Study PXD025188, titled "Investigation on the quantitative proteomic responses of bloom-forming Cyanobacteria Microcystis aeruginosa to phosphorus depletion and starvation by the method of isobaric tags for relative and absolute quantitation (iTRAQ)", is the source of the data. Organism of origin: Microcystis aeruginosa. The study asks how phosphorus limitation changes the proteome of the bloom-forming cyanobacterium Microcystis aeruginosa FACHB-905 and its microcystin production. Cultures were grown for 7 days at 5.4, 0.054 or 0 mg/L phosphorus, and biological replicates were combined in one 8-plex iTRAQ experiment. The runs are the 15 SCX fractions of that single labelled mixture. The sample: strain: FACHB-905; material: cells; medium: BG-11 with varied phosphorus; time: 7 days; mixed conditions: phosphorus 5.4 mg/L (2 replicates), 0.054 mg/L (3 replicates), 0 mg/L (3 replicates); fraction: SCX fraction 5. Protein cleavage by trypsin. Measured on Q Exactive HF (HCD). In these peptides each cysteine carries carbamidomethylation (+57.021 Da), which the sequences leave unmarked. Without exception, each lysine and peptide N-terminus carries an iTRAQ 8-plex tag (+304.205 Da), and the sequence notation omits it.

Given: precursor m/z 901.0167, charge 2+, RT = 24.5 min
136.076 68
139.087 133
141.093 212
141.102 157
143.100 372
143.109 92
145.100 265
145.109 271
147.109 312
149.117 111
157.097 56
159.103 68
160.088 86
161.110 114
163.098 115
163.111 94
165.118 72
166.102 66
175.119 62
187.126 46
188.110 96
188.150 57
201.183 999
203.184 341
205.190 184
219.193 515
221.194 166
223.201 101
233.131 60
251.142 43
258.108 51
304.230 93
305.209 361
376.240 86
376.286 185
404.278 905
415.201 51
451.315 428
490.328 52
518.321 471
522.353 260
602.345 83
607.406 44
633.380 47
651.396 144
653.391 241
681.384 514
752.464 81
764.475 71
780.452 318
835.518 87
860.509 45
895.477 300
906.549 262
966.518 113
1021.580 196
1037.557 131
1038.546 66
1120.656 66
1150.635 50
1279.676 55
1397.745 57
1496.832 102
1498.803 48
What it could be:
- VNYVN[Deamidated]AAIEAK (confidence 99%)
Theoretical neutral mass: 1800.0243 Da | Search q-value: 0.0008 | Order not fixed by the main ion series: none
Fragment ions: 136.076 [imm Y], 258.108 [internal-N[Deamidated]AA], 305.209 [cleaved tag], 376.286 [a1], 404.278 [b1], 451.315 [y1], 490.328 [a2], 518.321 [b2], 522.353 [y2], 633.380 [y3-H2O], 651.396 [y3], 653.391 [a3], 681.384 [b3], 764.475 [y4], 780.452 [b4], 835.518 [y5], 895.477 [b5], 906.549 [y6], 966.518 [b6], 1021.580 [y7], 1037.557 [b7], 1120.656 [y8], 1150.635 [b8], 1279.676 [b9], 1397.745 [y10]